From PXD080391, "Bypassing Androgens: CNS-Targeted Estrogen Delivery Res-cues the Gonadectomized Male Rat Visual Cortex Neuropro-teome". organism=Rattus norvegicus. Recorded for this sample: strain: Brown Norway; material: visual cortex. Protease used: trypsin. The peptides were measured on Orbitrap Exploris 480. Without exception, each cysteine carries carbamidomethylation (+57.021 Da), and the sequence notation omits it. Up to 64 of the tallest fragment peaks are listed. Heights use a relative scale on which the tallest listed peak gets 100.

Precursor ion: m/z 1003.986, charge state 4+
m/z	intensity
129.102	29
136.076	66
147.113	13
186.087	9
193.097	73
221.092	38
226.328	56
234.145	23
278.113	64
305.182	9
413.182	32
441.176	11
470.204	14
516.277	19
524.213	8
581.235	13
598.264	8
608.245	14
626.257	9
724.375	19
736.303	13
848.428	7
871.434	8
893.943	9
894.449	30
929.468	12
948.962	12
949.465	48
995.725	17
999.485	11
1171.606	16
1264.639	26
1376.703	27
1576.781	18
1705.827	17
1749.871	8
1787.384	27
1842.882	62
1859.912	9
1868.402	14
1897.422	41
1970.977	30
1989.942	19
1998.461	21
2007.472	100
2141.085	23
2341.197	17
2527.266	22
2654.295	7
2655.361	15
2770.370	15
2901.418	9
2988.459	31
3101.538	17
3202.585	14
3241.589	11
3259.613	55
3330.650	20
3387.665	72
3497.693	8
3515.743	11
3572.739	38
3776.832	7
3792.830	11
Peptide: GYGYGQGAGTLSMDKGESLGIKHEEAPGHRPTTNPNASK, very high
Modified residues: none | Calculated monoisotopic mass: 4011.9133 Da | Matched intensity: 67% | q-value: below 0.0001 | From protein: Cysteine and glycine-rich protein 1 (Csrp1, P47875) | Position in protein: 70-108 | Organism: Rattus norvegicus | Neutral mass: 4011.915 Da
Fragment ions: 147.113: y1+, 234.145: y2+, 305.182: y3+, 516.277: y5+, 929.468: y9+, 1376.703: y13+, 724.375: y14++, 1576.781: y15+, 1705.827: y16+, 1842.882: y17+, 1970.977: y18+, 2141.085: y20+, 2341.197: y22+, 2527.266: y24+, 2655.361: y25+, 2770.370: y26+, 2901.418: y27+, 2988.459: y28+, 3101.538: y29+, 3202.585: y30+, 3259.613: y31+, 3330.650: y32+, 3387.665: y33+, 3515.743: y34+, 3572.739: y35+, 1868.402: y36++, 3792.830: y37+, 948.962: y37++++, 221.092: b2+, 278.113: b3+, 441.176: b4+, 626.257: b6+, 129.102: y1-H2O+, 3241.589: y31-H2O+, 608.245: b6-H2O+, 736.303: b8-H2O+, 193.097: a2+, 413.182: a4+, 598.264: a6+, 999.485: p-H2O++++, 186.087: int(GQ), 136.076: immonium Y